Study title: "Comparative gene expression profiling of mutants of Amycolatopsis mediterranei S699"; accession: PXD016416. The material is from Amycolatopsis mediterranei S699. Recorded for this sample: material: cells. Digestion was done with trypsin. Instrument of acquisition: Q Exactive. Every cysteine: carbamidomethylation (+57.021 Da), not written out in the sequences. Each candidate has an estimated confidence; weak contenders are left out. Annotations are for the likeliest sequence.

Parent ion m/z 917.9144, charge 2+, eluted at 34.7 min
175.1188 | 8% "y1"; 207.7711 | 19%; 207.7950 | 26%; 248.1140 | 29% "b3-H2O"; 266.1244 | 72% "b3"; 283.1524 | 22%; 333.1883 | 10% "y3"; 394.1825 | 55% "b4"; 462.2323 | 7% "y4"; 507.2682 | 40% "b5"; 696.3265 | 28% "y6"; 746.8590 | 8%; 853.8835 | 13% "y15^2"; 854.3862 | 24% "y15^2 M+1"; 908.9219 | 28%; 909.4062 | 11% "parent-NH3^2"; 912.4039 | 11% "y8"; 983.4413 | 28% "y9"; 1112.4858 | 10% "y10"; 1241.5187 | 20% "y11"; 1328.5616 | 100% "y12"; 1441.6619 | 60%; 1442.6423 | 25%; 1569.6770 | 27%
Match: GAHQLSEEATDAYESAR
Match confidence: 0.99
Modified residues: none
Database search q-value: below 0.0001
From protein: Cysteine desulfurase (RAM_14395, A0A9R0NVE9)
Taxon: Amycolatopsis mediterranei
Measured neutral mass: 1833.814 Da